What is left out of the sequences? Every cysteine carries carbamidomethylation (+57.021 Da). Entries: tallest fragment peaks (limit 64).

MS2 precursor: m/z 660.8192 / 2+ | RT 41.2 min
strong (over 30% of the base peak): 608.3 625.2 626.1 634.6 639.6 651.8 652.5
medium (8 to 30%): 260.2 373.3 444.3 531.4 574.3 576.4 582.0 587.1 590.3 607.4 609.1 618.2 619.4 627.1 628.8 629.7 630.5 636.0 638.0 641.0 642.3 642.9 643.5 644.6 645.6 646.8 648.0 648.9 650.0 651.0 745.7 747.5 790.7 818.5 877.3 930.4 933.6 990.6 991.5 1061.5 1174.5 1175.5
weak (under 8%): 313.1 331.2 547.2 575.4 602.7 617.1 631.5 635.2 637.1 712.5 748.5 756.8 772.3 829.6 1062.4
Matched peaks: 651.8 [parent-H2O^2], 582.0 [y12^2], 1174.5 [b12], 990.6 [y10], 747.5 [y7], 1061.5 [y11 or b11], 574.3 [b6], 818.5 [y8], 531.4 [y5], 877.3 [b9], 444.3 [y4], 1175.5 [b12 13C], 373.3 [y3], 930.4 [b10-H2O], 991.5 [y10 13C], 260.2 [b2 or y2], 933.6 [y9], 772.3 [b8-H2O], 313.1 [b3-H2O], 575.4 [b6 13C], 331.2 [b3], 748.5 [y7 13C]
Sequences that fit:
  [+43.0058]-DTAGDASESALLK	0.80
Neutral mass: 1319.624 Da

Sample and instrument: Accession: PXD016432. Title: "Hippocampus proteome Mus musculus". The sample analysed here came from Mus musculus. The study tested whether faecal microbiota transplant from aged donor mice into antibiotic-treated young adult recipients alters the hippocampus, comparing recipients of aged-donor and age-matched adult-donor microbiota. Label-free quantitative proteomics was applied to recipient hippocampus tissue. Digestion enzyme: trypsin. Mass spectrometer: Orbitrap Fusion ETD. Fragmentation method: CID. Fragment masses are of low resolution, good to about 0.5 m/z.